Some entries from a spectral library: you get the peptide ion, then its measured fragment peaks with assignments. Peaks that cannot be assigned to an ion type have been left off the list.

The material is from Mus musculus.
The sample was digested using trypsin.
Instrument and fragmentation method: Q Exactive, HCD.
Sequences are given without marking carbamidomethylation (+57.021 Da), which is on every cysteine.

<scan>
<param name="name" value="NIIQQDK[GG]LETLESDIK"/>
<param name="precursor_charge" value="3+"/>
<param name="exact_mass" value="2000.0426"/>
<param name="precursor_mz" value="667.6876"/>
<MZ>147.113 200.139 201.124 215.138 228.134 229.118 242.150 260.197 332.110 341.219 375.222 462.256 486.230 591.293 704.382 757.890 758.380 805.434 821.916 822.407 830.918 887.461 916.464 934.470 1047.557 1289.704 1404.712</MZ>
<height>10 100 44 3 37 7 11 24 3 7 3 15 4 14 13 3 4 27 8 12 3 10 4 30 17 3 8</height>
<ion>"y1" "a2" "internal DI-CO" "internal TL" "b2" "internal DI" "internal IQ" "y2" "internal ESD" "b3" "y3" "y4" "internal QDK[GG]" "y5" "y6" "y12-H2O++" "y12-NH3++" "y7" "y13-H2O++" "y13-NH3++" "y13++" "y14++" "y8-H2O" "y8" "y9" "y10" "y11"</ion>
</scan>
Estimated probability: 0.99

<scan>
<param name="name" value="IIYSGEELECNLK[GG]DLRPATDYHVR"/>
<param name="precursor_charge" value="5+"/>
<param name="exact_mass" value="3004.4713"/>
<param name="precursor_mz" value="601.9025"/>
<MZ>215.139 223.108 227.176 243.133 251.102 274.103 287.658 316.114 403.148 557.795 574.314 614.334 671.848 792.919 849.458 872.747 906.485 958.468 986.495 1042.510 1051.020 1107.550</MZ>
<height>11 60 53 12 27 25 8 24 12 9 42 100 54 48 13 26 38 28 75 10 73 29</height>
<ion>"internal EL-CO" "internal YS-CO" "b2" "internal EL" "internal YS" "internal SGE" "y4++" "internal GEE" "internal SGEE" "y9++" "y4" "y10++" "y11++" "y12++" "y13++" "y21+++" "y14++" "y8" "y15++" "y16-NH3++" "y16++" "y17++"</ion>
</scan>
Estimated probability: 0.99

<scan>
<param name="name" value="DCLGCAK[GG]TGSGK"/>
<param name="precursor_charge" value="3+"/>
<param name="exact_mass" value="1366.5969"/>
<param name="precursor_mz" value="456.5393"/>
<MZ>129.102 130.086 133.044 147.112 159.076 171.113 186.124 204.134 218.059 248.070 276.065 291.165 331.143 348.188 449.235 461.723 490.235 546.773 691.372 762.411 979.456</MZ>
<height>60 16 30 24 22 12 14 23 26 36 100 16 20 31 94 49 48 23 34 43 16</height>
<ion>"y1-H2O" "y1-NH3" "imm C(cam)" "y1" "internal TG" "internal LG" "y2-H2O" "y2" "internal GC" "a2" "b2" "y3" "internal CLG" "y4" "y5" "y8++" "y9++" "y10++" "y6" "y7" "y9"</ion>
</scan>
Estimated probability: 0.99